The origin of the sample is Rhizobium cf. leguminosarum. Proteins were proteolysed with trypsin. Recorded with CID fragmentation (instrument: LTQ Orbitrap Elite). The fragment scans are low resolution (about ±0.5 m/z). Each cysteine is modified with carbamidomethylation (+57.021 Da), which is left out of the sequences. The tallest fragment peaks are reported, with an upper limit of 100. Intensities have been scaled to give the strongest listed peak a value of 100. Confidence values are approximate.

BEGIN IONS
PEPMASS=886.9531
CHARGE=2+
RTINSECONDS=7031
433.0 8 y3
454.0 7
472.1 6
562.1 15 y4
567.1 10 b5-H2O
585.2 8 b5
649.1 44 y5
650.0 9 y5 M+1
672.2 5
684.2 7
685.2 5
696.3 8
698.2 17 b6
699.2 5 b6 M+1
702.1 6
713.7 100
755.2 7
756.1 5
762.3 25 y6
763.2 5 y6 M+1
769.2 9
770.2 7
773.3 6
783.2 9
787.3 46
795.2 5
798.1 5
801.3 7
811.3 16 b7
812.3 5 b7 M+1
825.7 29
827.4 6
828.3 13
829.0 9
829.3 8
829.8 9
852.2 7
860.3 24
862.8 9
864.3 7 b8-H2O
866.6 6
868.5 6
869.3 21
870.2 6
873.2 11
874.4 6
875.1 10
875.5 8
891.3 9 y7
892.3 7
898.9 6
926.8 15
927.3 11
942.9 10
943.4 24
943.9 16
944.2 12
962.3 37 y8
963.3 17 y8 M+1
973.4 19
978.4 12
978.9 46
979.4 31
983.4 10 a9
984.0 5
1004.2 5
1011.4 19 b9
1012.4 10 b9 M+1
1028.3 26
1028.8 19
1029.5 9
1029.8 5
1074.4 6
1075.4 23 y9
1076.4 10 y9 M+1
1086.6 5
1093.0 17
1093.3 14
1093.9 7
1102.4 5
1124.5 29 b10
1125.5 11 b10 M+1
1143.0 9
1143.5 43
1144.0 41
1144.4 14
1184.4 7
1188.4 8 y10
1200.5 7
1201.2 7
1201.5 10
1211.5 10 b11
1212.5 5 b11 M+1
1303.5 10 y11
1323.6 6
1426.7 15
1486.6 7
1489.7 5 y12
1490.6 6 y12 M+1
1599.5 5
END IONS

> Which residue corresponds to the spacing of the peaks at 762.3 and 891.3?
The observed gap, 129.0, agrees with the residue mass of glutamate (E), 129.0.

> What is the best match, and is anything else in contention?
IAVWDILAELSEEER
Est. probability: 99%

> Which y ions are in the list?
y3, y4, y5, y6, y7, y8, y9, y10, y11 and y12.

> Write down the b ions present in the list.
b5, b6, b7, b9, b10 and b11.

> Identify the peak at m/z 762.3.
The ion at m/z 762.3 is y6, corresponding to the last 6 residues (LSEEER), charge 1+.

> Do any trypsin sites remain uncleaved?
No missed sites.